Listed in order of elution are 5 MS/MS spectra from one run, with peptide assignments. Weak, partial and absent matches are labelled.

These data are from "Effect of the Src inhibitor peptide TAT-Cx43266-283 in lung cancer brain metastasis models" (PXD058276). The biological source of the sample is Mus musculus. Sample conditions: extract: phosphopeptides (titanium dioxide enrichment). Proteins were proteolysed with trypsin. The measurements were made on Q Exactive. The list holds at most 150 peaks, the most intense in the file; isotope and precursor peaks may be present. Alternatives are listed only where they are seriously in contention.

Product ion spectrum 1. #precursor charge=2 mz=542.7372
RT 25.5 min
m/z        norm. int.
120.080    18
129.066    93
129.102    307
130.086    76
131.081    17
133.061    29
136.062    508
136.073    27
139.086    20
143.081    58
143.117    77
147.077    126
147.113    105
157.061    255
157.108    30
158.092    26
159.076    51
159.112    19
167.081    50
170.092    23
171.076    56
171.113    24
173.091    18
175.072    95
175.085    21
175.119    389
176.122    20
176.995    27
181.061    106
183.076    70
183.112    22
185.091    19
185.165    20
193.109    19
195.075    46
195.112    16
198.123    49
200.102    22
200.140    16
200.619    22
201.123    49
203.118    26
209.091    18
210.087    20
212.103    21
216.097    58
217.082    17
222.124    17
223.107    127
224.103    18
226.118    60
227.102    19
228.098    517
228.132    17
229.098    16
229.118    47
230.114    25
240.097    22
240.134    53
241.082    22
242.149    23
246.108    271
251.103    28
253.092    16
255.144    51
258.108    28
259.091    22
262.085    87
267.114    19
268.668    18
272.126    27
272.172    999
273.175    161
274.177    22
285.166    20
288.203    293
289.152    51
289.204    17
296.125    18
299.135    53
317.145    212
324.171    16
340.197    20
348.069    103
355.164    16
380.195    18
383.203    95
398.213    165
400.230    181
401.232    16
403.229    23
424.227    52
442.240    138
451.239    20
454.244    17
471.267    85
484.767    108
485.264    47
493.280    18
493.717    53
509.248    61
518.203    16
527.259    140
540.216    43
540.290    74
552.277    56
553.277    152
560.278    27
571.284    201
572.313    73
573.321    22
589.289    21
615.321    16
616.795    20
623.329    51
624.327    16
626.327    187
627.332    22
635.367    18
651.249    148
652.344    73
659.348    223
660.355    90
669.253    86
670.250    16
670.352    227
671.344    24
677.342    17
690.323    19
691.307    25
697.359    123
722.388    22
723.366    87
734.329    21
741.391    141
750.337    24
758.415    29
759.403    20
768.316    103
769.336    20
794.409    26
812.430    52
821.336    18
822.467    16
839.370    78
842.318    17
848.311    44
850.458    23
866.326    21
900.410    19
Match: SSAAVETS[Phospho]PR (0.95) or SSAAVET[Phospho]SPR (0.05)
Same sequence; the site is what is uncertain.
Modified residues: phosphorylation on S8
Share of listed intensity explained: 45%
Precursor neutral mass: 1083.460 Da
Annotation under the best match: 131.081 = int SA-28, 143.081 = int AA, 143.117 = int AV-28, 147.077 = a2, 157.061 = b2-18, 157.108 = y1-18, 158.092 = y1-17, 159.076 = int SA, 171.113 = int AV, 175.072 = b2, 175.119 = y1, 176.122 = y1 M+1, 201.123 = int VE-28, 212.103 = int SAA-18, 228.098 = b3-18, 229.098 = b3-18 M+1, 229.118 = int VE, 230.114 = int SAA, 242.149 = int AAV, 246.108 = b3, 255.144 = y2-17, 272.172 = y2, 273.175 = y2 M+1, 274.177 = y2 M+2, 289.152 = a4, 299.135 = b4-18, 317.145 = b4, 442.240 = y4-98, 540.216 = y4, 571.284 = y5-98, 651.249 = y5-18, 669.253 = y5, 670.250 = y5 M+1, 670.352 = y6-98, 741.391 = y7-98, 768.316 = y6, 812.430 = y8-98, 839.370 = y7

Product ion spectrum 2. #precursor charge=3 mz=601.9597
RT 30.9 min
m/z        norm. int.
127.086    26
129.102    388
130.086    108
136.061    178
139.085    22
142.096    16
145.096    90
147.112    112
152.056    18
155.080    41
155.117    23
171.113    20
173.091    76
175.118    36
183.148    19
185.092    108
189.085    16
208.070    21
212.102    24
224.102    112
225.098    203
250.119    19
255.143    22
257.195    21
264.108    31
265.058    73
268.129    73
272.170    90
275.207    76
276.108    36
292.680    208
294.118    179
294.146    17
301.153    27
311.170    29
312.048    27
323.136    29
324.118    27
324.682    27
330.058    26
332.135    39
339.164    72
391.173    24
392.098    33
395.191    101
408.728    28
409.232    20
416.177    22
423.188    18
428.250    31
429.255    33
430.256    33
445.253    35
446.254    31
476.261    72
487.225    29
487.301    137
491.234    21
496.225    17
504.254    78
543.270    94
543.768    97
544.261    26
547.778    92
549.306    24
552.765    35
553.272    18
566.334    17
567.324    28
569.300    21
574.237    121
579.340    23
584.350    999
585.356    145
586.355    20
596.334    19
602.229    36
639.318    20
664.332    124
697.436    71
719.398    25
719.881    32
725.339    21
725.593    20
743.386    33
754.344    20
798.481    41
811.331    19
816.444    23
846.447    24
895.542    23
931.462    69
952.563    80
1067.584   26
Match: S[Phospho]PTAGDKDGPTLPSKPR (0.60) or SPT[Phospho]AGDKDGPTLPSKPR (0.40)
Same sequence; the site is what is uncertain.
Precursor neutral mass: 1802.857 Da
Annotation under the best match: 175.118 = y1, 255.143 = y2-17, 265.058 = b2, 268.129 = b3-98, 272.170 = y2, 292.680 = y5^2+, 339.164 = b4-98, 416.177 = int GDKD, 487.301 = y4, 566.334 = y5-18, 567.324 = y5-17, 569.300 = prec-98^3+, 584.350 = y5, 585.356 = y5 M+1, 586.355 = y5 M+2, 639.318 = b7-98, 697.436 = y6, 719.881 = y14^2+, 754.344 = b8-98, 798.481 = y7, 895.542 = y8, 952.563 = y9, 1067.584 = y10

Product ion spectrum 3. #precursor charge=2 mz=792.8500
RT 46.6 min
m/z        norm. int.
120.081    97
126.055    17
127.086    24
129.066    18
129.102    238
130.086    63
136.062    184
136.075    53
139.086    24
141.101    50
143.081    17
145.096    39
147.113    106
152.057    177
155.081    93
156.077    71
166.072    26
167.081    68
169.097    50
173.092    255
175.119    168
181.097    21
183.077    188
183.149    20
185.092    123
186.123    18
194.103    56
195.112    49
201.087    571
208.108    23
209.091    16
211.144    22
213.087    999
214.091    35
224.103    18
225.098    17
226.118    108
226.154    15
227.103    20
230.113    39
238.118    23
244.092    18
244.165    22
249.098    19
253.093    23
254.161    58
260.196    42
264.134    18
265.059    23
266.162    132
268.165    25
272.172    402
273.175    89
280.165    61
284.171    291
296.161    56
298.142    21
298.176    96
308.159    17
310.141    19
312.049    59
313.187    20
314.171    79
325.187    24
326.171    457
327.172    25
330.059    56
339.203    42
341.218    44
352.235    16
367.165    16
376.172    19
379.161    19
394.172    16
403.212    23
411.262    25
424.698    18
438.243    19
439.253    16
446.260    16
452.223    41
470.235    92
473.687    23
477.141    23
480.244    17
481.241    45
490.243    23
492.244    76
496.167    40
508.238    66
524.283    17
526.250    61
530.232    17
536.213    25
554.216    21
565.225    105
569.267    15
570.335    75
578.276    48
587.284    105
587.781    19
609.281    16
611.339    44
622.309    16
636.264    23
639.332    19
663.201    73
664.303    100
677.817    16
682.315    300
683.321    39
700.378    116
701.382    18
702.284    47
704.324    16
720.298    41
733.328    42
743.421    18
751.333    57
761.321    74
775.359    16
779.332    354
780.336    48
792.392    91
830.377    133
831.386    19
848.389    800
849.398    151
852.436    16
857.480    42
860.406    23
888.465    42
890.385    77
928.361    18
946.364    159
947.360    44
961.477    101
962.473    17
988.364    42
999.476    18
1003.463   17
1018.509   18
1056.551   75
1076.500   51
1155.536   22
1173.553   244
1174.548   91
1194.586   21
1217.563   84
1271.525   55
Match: EALPDLPS[Phospho]PDADHK (0.99)
Modified residues: phosphorylation on S8
Share of listed intensity explained: 47%
Precursor neutral mass: 1583.685 Da
Annotation: 129.102 = y1-18, 130.086 = y1-17, 147.113 = y1, 173.092 = a2, 183.077 = b2-18, 201.087 = b2, 266.162 = y2-18, 284.171 = y2, 296.161 = b3-18, 314.171 = b3, 326.171 = int LPD, 327.172 = int LPD M+1, 376.172 = y7-98^2+, 424.698 = y8-98^2+, 439.253 = int LPDL, 452.223 = y4-18, 470.235 = y4, 473.687 = y8^2+, 477.141 = int PS[Phospho]PD, 481.241 = y9-98^2+, 508.238 = b5-18, 526.250 = b5, 530.232 = y9^2+, 536.213 = int PDADH, 587.284 = y11-98^2+, 587.781 = y11-98^2+ M+1, 611.339 = a6, 636.264 = y11^2+, 639.332 = b6, 663.201 = int PS[Phospho]PDAD, 664.303 = y6-18, 682.315 = y6, 683.321 = y6 M+1, 751.333 = y7-98, 848.389 = y8-98, 849.398 = y8-98 M+1, 928.361 = y8-18, 946.364 = y8, 947.360 = y8 M+1, 961.477 = y9-98, 962.473 = y9-98 M+1, 1076.500 = y10-98, 1173.553 = y11-98, 1174.548 = y11-98 M+1, 1271.525 = y11

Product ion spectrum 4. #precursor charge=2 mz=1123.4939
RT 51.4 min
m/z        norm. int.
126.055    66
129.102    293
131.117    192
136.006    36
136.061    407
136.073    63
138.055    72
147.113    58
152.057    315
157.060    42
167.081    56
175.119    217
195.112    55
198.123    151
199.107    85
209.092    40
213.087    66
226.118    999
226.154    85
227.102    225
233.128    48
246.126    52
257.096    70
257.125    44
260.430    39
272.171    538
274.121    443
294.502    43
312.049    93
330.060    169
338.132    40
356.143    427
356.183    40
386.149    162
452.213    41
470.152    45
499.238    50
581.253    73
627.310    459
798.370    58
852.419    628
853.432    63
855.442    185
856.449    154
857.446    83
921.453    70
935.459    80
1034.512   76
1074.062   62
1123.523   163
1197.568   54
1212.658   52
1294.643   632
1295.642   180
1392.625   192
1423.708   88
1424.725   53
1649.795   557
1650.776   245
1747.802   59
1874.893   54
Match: LC[Carbamidomethyl]PQPEEPYLS[Phospho]PQPEEPR (0.99)
Modified residues: carbamidomethylation on C2 and phosphorylation on S11
Share of listed intensity explained: 57%
Precursor neutral mass: 2244.973 Da
Annotation: 136.073 = immonium Y, 175.119 = y1, 198.123 = int PQ-28, 199.107 = int PE-28, 209.092 = int PE-18, 226.118 = int PQ, 227.102 = int PE, 246.126 = a2, 272.171 = y2, 274.121 = b2, 338.132 = int PEE-18, 356.143 = int PEE, 386.149 = int C[Carbamidomethyl]PQ, 452.213 = int PQPE, 499.238 = b4, 581.253 = int PQPEE, 627.310 = y5, 852.419 = y7, 1294.643 = y11-98, 1295.642 = y11-98 M+1, 1392.625 = y11, 1747.802 = b15-98, 1874.893 = y16-98

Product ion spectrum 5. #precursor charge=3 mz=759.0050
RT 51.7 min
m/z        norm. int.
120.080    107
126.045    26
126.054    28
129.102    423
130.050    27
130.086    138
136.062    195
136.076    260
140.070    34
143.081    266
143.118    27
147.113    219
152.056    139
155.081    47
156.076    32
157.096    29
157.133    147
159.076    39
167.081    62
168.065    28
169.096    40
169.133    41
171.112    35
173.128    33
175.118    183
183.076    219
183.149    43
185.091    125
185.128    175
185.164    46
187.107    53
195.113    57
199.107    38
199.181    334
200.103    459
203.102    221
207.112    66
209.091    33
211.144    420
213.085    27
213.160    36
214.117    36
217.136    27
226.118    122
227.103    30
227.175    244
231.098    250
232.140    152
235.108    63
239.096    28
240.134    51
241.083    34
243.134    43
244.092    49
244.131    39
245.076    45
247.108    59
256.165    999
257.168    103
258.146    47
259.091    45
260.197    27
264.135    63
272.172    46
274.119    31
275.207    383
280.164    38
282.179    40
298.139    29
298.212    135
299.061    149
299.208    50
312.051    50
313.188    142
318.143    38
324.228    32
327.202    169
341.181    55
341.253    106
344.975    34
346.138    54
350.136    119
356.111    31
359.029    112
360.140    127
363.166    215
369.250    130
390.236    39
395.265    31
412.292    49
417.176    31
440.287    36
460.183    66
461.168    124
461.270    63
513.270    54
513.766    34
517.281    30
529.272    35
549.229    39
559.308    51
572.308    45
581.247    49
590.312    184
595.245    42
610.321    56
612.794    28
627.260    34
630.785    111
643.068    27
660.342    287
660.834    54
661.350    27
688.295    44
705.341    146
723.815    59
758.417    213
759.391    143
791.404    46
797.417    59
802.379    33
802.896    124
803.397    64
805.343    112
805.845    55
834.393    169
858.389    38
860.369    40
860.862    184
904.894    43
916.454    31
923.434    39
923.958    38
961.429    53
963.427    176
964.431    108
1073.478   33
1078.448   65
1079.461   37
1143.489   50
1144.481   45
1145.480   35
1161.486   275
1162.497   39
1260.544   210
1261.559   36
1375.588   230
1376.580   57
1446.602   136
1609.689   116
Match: AALLAQYADVT[Phospho]DEEDEADKK (0.99)
Modified residues: phosphorylation on T11
Share of listed intensity explained: 42%
Precursor neutral mass: 2273.993 Da
Annotation: 129.102 = y1-18, 130.086 = y1-17, 136.076 = immonium Y, 143.081 = b2, 147.113 = y1, 187.107 = y3-17^2+, 256.165 = b3, 257.168 = b3 M+1, 275.207 = y2, 298.212 = int ALL, 313.188 = int LAQ, 341.253 = a4, 350.136 = int YAD, 363.166 = int AQY, 369.250 = b4, 390.236 = y3, 412.292 = a5, 440.287 = b5, 461.270 = y4, 572.308 = y5-18, 581.247 = y10-98^2+, 590.312 = y5, 630.785 = y11-98^2+, 688.295 = y12-98^2+, 705.341 = y6, 723.815 = y13-98^2+, 805.343 = y14-98^2+, 805.845 = y14-98^2+ M+1, 834.393 = y7, 904.894 = y16-98^2+, 961.429 = y17-98^2+, 963.427 = y8, 964.431 = y8 M+1, 1078.448 = y9, 1079.461 = y9 M+1, 1161.486 = y10-98, 1162.497 = y10-98 M+1, 1260.544 = y11-98, 1375.588 = y12-98, 1376.580 = y12-98 M+1, 1609.689 = y14-98